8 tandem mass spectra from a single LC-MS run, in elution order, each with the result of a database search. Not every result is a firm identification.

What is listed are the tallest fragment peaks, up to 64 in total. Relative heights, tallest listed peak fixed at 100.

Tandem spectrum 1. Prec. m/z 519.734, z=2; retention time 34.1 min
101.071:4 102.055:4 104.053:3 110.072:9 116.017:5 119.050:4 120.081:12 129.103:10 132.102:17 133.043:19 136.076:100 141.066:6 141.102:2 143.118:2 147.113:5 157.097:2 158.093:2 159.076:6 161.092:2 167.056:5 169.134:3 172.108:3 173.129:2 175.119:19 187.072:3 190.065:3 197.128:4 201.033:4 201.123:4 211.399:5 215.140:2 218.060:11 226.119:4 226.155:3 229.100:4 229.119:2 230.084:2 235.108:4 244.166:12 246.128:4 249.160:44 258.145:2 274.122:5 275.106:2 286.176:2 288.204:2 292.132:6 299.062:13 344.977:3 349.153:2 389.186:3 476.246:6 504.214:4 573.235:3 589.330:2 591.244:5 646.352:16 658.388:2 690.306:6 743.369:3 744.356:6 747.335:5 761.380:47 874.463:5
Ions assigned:
mz,ion
132.102,y1
292.132,y2
349.153,y3
389.186,b3
504.214,b4
591.244,b5
690.306,b6
747.335,b7
274.122,y2-H2O
573.235,b5-H2O
102.055,Imm-E
104.053,Imm-M
133.043,Imm-C(cam)
Proposed sequence: KMEDSVGC[Carbamidomethyl]L (confidence 0.90)

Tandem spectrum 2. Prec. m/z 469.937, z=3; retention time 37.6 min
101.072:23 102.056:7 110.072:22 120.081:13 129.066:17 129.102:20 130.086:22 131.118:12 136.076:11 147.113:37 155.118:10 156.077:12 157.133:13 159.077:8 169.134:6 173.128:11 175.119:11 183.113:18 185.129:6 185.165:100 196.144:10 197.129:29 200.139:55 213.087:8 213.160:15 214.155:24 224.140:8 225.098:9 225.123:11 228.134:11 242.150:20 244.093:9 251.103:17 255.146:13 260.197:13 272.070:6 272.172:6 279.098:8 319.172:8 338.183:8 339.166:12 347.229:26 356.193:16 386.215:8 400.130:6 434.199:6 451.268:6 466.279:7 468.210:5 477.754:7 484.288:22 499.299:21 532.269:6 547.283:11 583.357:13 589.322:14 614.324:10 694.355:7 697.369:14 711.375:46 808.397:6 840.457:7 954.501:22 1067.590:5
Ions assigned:
mz,ion
147.113,y1
260.197,y2
347.229,y3
484.288,y4
583.357,y5
840.457,y7
954.501,y8
477.754,y8^2
1067.590,y9
213.160,b2
129.102,y1-H2O
130.086,y1-NH3
466.279,y4-H2O
589.322,y10-H2O^2
185.165,a2
338.183,int HSL
356.193,int QLN
101.072,Imm-Q
102.056,Imm-E
110.072,Imm-H
Proposed sequence: VIQLNEQVHSLK (confidence 0.99)

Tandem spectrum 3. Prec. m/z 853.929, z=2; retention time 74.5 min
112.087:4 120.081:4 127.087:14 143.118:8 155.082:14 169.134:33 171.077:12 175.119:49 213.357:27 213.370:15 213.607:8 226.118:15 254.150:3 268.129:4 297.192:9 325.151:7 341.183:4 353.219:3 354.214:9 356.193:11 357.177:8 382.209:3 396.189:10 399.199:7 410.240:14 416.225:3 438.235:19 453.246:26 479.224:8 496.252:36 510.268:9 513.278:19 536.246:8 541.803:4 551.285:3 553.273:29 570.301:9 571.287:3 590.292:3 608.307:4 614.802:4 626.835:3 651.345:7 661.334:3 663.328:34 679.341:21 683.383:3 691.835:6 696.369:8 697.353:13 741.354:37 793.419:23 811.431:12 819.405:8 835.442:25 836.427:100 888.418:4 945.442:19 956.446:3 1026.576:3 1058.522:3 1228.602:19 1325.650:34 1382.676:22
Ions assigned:
mz,ion
175.119,y1
571.287,y5
741.354,y7
888.418,y8
945.442,y9
1058.522,y10
1228.602,y12
614.802,y12^2
1325.650,y13
663.328,y13^2
1382.676,y14
691.835,y14^2
226.118,b3
382.209,b5
553.273,y5-H2O
354.214,a5
254.150,int GPV
268.129,int GPP[Oxidation]
325.151,int GPP[Oxidation]G
341.183,int P[Oxidation]GLG
438.235,int PP[Oxidation]GLG
112.087,Imm-R-NH3
120.081,Imm-F
Proposed sequence: AGPVGPP[Oxidation]GLGFP[Oxidation]GPP[Oxidation]GER (confidence 0.70); something else (confidence 0.30)

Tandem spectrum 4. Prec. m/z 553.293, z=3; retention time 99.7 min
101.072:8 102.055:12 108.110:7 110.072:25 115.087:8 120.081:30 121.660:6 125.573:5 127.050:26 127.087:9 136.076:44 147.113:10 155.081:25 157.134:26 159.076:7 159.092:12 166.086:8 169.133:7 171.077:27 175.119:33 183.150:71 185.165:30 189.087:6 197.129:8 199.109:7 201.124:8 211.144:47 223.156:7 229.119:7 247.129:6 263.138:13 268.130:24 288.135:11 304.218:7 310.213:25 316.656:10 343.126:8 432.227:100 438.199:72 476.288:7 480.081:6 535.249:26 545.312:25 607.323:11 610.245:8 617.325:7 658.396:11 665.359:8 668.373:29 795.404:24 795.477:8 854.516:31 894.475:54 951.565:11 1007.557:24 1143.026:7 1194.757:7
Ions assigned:
mz,ion
147.113,y1
432.227,y4
545.312,y5
658.396,y6
854.516,y8
951.565,y9
476.288,y9^2
343.126,b4
610.245,b7
Proposed sequence: GDP[Oxidation]GPP[Oxidation]GPPPVILPGMK (confidence 0.70); something else (confidence 0.30)

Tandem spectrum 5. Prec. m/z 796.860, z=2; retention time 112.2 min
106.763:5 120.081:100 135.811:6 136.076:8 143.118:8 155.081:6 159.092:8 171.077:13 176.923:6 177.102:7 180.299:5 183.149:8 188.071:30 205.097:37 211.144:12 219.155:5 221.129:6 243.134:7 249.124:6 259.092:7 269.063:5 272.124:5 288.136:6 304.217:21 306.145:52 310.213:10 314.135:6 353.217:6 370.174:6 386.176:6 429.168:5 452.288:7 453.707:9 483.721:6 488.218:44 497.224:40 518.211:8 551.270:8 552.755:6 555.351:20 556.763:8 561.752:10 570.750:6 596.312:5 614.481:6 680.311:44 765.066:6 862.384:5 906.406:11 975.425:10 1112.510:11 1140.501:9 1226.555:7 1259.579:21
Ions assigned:
mz,ion
205.097,y1
306.145,y2
551.270,b4
680.311,b5
906.406,b7
453.707,b7^2
497.224,b8^2
1140.501,b9
288.136,y2-H2O
975.425,b8-H2O
488.218,b8-H2O^2
561.752,b9-H2O^2
1112.510,a9
221.129,int FT-CO
249.124,int FT
259.092,int EE
314.135,int PES
120.081,Imm-F
159.092,Imm-W
Proposed sequence: RQHEEPESFFTW (confidence 0.99)

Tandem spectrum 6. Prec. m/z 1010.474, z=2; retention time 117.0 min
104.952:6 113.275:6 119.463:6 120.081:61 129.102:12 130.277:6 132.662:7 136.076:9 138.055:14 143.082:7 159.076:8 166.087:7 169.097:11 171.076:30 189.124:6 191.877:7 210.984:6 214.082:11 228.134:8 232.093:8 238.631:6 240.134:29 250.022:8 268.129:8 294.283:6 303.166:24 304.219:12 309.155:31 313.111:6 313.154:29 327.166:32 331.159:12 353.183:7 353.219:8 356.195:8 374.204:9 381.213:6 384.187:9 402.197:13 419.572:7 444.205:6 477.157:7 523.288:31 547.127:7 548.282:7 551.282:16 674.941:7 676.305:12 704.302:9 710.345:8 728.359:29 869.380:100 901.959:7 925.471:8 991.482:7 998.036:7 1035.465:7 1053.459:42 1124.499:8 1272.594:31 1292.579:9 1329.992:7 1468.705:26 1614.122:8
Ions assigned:
mz,ion
166.087,y1
313.154,y2
869.380,y10
1053.459,y12
1124.499,y13
1292.579,y15
232.093,b3
331.159,b4
402.197,b5
728.359,b9
1035.465,y12-H2O
214.082,b3-H2O
384.187,b5-H2O
710.345,b9-H2O
303.166,a4
374.204,a5
228.134,int GVA
240.134,int APA
327.166,int PAAS
353.183,int APSP
120.081,Imm-F
Proposed sequence: SSGVAPAASPAAPSPGSSGGGGFF (confidence 0.90)

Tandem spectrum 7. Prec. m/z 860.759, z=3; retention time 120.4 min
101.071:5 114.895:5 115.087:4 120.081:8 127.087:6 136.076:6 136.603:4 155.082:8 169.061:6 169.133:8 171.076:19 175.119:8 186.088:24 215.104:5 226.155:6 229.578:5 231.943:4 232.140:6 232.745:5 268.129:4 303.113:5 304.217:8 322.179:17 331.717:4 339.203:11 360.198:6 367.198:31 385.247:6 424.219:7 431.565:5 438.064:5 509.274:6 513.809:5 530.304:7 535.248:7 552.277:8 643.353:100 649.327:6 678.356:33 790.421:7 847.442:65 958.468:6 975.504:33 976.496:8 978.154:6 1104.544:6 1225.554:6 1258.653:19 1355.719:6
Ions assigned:
mz,ion
175.119,y1
232.140,y2
360.198,y3
530.304,y5
643.353,y6
322.179,y6^2
790.421,y7
847.442,y8
975.504,y9
1258.653,y12
678.356,y13^2
186.088,b2
552.277,b6
1225.554,b13
958.468,y9-NH3
1104.544,y22-NH3^2
169.061,b2-NH3
535.248,b6-NH3
127.087,int GP-CO
155.082,int GP
171.076,int P[Oxidation]G
268.129,int P[Oxidation]GP
367.198,int P[Oxidation]GPV
424.219,int P[Oxidation]GPVG
509.274,int PP[Oxidation]GLQ
101.071,Imm-Q
120.081,Imm-F
136.076,Imm-Y
Proposed sequence: GQP[Oxidation]GPVGPQGYNGPP[Oxidation]GLQGFP[Oxidation]GLQGR (confidence 0.35); something else (confidence 0.65)

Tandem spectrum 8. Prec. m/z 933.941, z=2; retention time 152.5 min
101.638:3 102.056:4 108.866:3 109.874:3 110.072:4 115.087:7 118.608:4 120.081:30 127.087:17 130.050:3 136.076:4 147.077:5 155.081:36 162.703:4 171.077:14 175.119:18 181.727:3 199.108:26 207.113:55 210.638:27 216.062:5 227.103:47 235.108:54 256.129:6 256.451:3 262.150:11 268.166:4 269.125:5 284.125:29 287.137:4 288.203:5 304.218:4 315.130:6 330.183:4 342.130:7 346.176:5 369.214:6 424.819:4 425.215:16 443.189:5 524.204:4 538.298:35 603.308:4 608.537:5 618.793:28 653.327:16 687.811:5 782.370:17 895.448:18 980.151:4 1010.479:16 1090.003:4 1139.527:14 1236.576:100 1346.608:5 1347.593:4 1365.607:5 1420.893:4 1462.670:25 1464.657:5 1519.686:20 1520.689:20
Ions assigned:
mz,ion
175.119,y1
262.150,y2
425.215,y3
538.298,y4
653.327,y5
782.370,y6
895.448,y7
1010.479,y8
1139.527,y9
1236.576,y10
618.793,y10^2
1365.607,y11
1462.670,y12
1519.686,y13
235.108,b2
1347.593,y11-H2O
330.183,b3-H2O
207.113,a2
127.087,int GP-CO
155.081,int GP
199.108,int PE-CO
227.103,int PE
268.166,int LGP
284.125,int GPE
342.130,int PED
102.056,Imm-E
120.081,Imm-F
136.076,Imm-Y
1520.689,y13+i
Proposed sequence: SFLGPEPEDLEDLYSR (confidence 0.99)

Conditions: The sample was obtained from Homo sapiens. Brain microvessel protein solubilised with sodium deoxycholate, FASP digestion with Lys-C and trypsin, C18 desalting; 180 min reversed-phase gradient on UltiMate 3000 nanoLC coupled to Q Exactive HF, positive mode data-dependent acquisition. Sample details: material: brain microvessels; extract: tryptic peptides (FASP). Digested with trypsin. Mass spectrometer: Q Exactive HF. Fragmentation method: HCD.